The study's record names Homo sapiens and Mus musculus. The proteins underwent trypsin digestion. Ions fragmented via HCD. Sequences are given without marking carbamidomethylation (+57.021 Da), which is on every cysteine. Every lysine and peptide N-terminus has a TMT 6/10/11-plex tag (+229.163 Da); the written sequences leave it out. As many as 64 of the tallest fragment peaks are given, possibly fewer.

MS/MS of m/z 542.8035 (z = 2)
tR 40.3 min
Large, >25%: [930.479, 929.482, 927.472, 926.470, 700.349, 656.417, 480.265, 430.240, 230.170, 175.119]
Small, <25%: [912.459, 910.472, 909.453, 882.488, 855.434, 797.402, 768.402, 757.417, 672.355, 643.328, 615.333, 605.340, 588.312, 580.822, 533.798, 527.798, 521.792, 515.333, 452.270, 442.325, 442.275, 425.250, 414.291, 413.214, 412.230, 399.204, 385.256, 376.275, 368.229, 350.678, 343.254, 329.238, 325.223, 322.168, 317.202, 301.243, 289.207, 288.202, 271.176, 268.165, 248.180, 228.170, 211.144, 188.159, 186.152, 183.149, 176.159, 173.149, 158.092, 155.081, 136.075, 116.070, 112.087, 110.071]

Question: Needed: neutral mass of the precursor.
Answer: By the relation M = (m/z − 1.00728) × 2, M is 1083.592 Da.

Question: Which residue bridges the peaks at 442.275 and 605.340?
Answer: A difference of 163.065 is observed; it matches tyrosine (Y), residue mass 163.063.

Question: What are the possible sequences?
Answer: SYYGPLR 99%

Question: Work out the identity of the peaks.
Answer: immonium R-NH3 = 112.09; immonium Y = 136.08; internal-GP = 155.08; y1-NH3 = 158.09; y1 = 175.12; internal-PL-CO = 183.15; internal-PL = 211.14; cleaved tag = 230.17; internal-GPL = 268.17; y2-NH3 = 271.18; y2 = 288.20; a1 = 289.21; b1 = 317.20; y3-NH3 = 368.23; y3 = 385.26; y4-NH3 = 425.25; y4 = 442.28; a2 = 452.27; b2 = 480.27; p-H2O^2 = 533.80; y5-NH3 = 588.31; y5 = 605.34; a3 = 615.33; b3 = 643.33; a4 = 672.36; b4 = 700.35; y6 = 768.40; b5 = 797.40

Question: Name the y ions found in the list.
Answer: y1, y2, y3, y4, y5 and y6.

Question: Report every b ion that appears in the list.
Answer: b1, b2, b3, b4 and b5.